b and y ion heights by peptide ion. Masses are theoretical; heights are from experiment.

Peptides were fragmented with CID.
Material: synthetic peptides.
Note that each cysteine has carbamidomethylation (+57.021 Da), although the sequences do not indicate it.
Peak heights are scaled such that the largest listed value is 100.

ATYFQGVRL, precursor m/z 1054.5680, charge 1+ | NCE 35
336.155;3 "b3"
387.271;3 "y3"
444.293;5 "y4"
483.224;5 "b4"
572.352;7 "y5"
611.282;9 "b5"
668.304;13 "b6"
719.420;11 "y6"
767.372;10 "b7"
882.483;13 "y7"
923.473;100 "b8"
983.531;3 "y8"

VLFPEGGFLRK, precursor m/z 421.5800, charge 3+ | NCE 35
147.113;2 "y1"
152.111;1 "y2^2+"
213.160;14 "b2"
282.187;1 "y4^2+"
303.214;1 "y2"
310.698;1 "y5^2+"
339.208;2 "y6^2+"
360.228;2 "b3"
403.730;7 "y7^2+"
416.298;1 "y3"
452.256;20 "y8^2+"
457.281;1 "b4"
525.790;100 "y9^2+"
563.366;1 "y4"
582.332;16 "y10^2+"
586.324;1 "b5"
620.388;1 "y5"
643.345;1 "b6"
700.366;1 "b7"
806.452;1 "y7"
847.435;1 "b8"
903.505;1 "y8"

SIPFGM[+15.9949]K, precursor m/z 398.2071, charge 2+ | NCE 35
147.113;2 "y1"
201.123;32 "b2"
294.148;2 "y2"
298.149;71 "y5^2+"
298.176;71 "b3"
351.170;1 "y3"
445.245;1 "b4"
498.238;2 "y4"
502.266;1 "b5"
595.291;100 "y5"
649.301;1 "b6"
708.375;1 "y6"

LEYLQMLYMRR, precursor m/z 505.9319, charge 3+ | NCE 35
175.119;1 "y1"
243.134;16 "b2"
313.166;1 "y4^2+"
331.220;1 "y2"
369.708;1 "y5^2+"
406.197;3 "b3"
435.228;2 "y6^2+"
499.257;9 "y7^2+"
555.799;12 "y8^2+"
625.324;1 "y4"
637.331;100 "y9^2+"
647.340;1 "b5"
671.338;1 "b10^2+"
701.852;24 "y10^2+"
778.380;1 "b6"
869.448;1 "y6"
891.464;1 "b7"

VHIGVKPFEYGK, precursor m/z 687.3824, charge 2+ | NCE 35
204.134;2 "y2"
237.135;41 "b2"
350.219;37 "b3"
366.232;1 "b7^2+"
367.198;19 "y3"
407.240;8 "b4"
484.266;2 "y8^2+"
496.240;4 "y4"
504.287;1 "b9^2+"
506.309;28 "b5"
512.777;1 "y9^2+"
569.319;40 "y10^2+"
585.819;3 "b10^2+"
614.330;6 "b11^2+"
634.404;11 "b6"
637.848;58 "y11^2+"
643.309;8 "y5"
731.456;1 "b7"
740.361;44 "y6"
868.456;32 "y7"
878.525;6 "b8"
967.525;13 "y8"
1007.567;29 "b9"
1024.546;100 "y9"
1137.630;92 "y10"
1170.631;14 "b10"
1227.652;12 "b11"
1274.689;1 "y11"

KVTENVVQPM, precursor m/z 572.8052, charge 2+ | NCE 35
228.171;1 "b2"
247.111;57 "y2"
329.218;1 "b3"
336.190;1 "b6^2+"
375.170;7 "y3"
385.724;1 "b7^2+"
449.753;1 "b8^2+"
458.261;1 "b4"
474.238;3 "y4"
498.280;8 "b9^2+"
572.304;1 "b5"
573.307;1 "y5"
671.372;6 "b6"
687.349;2 "y6"
770.441;20 "b7"
816.392;1 "y7"
898.499;100 "b8"
917.440;1 "y8"
995.552;1 "b9"
1016.508;1 "y9"

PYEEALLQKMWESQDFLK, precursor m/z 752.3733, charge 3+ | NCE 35
260.197;1 "y2"
261.123;9 "b2"
369.195;1 "y6^2+"
390.166;9 "b3"
407.265;6 "y3"
519.209;10 "b4"
522.292;5 "y4"
526.756;5 "y8^2+"
536.787;3 "b9^2+"
590.246;13 "b5"
592.276;5 "y9^2+"
602.308;8 "b10^2+"
650.351;6 "y5"
656.324;16 "y10^2+"
695.347;14 "b11^2+"
703.330;26 "b6"
720.353;31 "y11^2+"
737.383;32 "y6"
776.895;18 "y12^2+"
803.385;4 "b13^2+"
816.414;15 "b7"
833.437;23 "y13^2+"
866.425;25 "y7"
867.414;15 "b14^2+"
868.956;16 "y14^2+"
924.927;10 "b15^2+"
944.472;11 "b8"
997.998;100 "y16^2+"
998.461;100 "b16^2+"
1052.505;26 "y8"
1055.004;9 "b17^2+"
1072.567;5 "b9"
1079.530;32 "y17^2+"
1183.545;13 "y9"
1203.608;7 "b10"
1311.640;3 "y10"
1389.687;2 "b11"
1439.699;1 "y11"
1518.730;1 "b12"
1552.783;1 "y12"
1605.762;1 "b13"